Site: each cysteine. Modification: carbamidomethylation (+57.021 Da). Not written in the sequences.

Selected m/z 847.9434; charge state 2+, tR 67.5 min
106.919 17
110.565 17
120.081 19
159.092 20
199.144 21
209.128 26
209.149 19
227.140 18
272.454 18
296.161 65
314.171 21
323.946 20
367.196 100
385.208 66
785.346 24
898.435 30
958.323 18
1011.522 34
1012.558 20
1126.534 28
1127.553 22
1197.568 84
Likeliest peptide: (+42.01)-ALSAIADLLTNEHER (confidence 0.90)
Theoretical neutral mass: 1693.8635 Da | Bonds covered: 8 of 14 | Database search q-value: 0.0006 | From protein: Catenin delta-1 (CTNND1, O60716) | Order taken from the database: A1-L2, T10-R15
Identified fragments: b4-H2O at 367.20, y10 at 1197.57, b4 at 385.21, b3-H2O at 296.16, y8 at 1011.52, y7 at 898.44, y9 at 1126.53, b2-H2O at 209.13, y6 at 785.35, a2 at 199.14, b3 at 314.17, b2 at 227.14

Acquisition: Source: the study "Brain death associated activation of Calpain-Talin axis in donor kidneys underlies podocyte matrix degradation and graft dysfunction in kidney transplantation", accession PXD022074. The sample was sourced from Homo sapiens. Recorded for this sample: run type: fraction series; material: kidney cortex biopsy, pooled; fraction: gel slice 08. The protein sample was treated with trypsin for digestion. Source instrument: Q Exactive HF.